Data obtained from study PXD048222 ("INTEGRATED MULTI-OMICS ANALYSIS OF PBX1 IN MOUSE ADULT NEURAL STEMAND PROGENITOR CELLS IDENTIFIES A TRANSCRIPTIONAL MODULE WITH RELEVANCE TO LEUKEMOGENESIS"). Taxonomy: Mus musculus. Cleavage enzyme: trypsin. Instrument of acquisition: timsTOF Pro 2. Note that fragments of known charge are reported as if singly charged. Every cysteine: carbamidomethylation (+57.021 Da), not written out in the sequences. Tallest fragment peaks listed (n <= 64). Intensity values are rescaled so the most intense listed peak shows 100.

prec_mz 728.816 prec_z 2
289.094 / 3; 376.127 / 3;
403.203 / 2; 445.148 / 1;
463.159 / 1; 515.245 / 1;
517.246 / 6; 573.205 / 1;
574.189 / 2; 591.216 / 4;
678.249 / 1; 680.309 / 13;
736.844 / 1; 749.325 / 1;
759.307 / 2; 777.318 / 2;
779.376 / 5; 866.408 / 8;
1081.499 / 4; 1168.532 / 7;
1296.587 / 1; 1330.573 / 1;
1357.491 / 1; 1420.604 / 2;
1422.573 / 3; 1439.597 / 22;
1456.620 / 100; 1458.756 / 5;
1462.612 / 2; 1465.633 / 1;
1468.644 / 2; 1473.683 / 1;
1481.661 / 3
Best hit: CQYEPIM[Oxidation]ETNR [highly likely, 90%]
Modifications: oxidation on M7
Theoretical neutral mass: 1455.6123 Da
Explained intensity: 55%
Bond coverage: 3 of 10
Ions assigned: prec (1456.620); y9 (1168.532); y6 (779.376); b2 (289.094); y10 (1296.587); b5 (678.249)